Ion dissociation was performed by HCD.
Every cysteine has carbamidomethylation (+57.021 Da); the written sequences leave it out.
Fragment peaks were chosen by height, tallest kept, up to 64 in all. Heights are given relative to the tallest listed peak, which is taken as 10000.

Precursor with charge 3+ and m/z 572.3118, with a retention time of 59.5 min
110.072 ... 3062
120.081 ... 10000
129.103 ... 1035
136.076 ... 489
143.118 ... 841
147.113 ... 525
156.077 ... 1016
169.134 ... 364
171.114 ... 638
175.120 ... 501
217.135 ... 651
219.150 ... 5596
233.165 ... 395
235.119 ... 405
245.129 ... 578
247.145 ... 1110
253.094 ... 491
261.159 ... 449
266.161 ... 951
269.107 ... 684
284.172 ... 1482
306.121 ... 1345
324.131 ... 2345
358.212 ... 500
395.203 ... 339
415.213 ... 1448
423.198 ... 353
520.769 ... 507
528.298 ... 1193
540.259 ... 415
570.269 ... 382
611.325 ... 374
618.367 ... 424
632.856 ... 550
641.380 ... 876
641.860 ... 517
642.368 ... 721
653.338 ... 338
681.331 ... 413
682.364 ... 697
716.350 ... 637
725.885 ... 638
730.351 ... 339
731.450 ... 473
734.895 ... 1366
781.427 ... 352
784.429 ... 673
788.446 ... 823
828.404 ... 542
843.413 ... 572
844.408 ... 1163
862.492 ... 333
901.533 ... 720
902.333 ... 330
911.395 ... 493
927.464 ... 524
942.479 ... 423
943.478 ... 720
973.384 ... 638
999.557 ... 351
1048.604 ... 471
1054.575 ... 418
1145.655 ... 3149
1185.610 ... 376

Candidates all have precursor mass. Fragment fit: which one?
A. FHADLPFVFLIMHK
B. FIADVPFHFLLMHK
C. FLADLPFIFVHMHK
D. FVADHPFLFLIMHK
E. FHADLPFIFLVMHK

FVADHPFLFLIMHK, choice D.

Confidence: very strong, 99%
Peak annotations:
  110.072 Imm-H
  120.081 Imm-F
  129.103 y1-H2O
  143.118 VA-CO internal
  147.113 y1
  171.114 VA internal
  217.135 PF-CO internal
  219.150 a2
  233.165 FL-CO internal
  235.119 HP internal
  245.129 PF internal
  247.145 b2
  253.094 DH internal
  261.159 FL internal
  266.161 y2-H2O
  269.107 MH internal
  284.172 y2
  324.131 ADH internal
  358.212 PFL internal
  415.213 y3
  423.198 VADH internal
  528.298 y4
  570.269 b5
  618.367 PFLFL internal
  641.380 y5
  641.860 y10^2
  642.368 y10^2 13C
  725.885 y12-H2O^2
  731.450 PFLFLI internal
  734.895 y12^2
  784.429 y13^2
  788.446 y6
  901.533 y7
  1048.604 y8
  1145.655 y9